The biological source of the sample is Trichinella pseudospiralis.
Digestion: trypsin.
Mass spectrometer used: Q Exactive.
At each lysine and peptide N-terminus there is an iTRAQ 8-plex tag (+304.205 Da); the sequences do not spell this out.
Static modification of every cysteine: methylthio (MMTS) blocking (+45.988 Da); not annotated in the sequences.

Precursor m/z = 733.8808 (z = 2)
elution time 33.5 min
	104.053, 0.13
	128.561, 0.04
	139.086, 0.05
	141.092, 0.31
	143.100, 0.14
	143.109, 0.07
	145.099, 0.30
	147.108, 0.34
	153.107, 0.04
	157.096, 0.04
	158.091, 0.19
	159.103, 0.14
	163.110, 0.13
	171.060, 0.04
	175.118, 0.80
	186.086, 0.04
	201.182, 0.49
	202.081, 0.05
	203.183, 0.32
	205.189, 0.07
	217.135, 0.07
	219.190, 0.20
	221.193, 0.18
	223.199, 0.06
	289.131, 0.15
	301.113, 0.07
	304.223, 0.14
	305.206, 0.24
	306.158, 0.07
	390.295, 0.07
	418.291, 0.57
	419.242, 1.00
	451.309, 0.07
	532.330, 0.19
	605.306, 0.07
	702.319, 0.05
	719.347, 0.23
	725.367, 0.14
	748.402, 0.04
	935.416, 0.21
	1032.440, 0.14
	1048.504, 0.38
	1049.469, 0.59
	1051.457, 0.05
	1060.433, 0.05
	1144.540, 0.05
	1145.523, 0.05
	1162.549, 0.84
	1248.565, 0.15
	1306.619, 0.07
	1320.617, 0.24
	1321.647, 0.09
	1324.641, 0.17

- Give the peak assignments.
  * 175.12 = y1 +R
* 306.16 = y2 +M
* 419.24 = y3 +L
* 605.31 = y5 +AD
* 719.35 = y6 +N
* 935.42 = y8 +SE
* 1049.47 = y9 +N
* 418.29 = b1 +I
* 532.33 = b2 +N
* 748.40 = b4 +SE
* 1048.50 = b7 +NAD
* 158.09 = y1-NH3
* 289.13 = y2-NH3
* 702.32 = y6-NH3
* 1032.44 = y9-NH3
* 390.30 = a1
* 725.37 = precursor-NH3(2+)
* 186.09 = internal-NA
* 202.08 = internal-NS
* 301.11 = internal-NAD
* 104.05 = imm M

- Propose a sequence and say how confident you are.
  1. INSENADLMR - 99%